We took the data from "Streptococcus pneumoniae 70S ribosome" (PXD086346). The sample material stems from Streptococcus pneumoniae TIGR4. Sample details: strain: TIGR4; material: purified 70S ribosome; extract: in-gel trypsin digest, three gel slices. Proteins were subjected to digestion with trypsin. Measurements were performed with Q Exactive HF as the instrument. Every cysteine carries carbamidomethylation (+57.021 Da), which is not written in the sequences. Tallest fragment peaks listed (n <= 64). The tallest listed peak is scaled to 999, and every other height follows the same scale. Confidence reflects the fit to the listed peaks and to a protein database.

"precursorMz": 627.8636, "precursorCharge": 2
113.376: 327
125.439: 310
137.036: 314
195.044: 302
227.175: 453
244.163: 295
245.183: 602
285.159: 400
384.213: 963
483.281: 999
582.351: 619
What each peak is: {"245.183": "y2 +II", "384.213": "b3 +[+42.0106]-LVE", "483.281": "b4 +V", "582.351": "b5 +V", "227.175": "a2"}
Ranked matches:
1. [+42.0106]-LVEVVEEAVII (prob. 40%)
Measured neutral mass: 1253.713 Da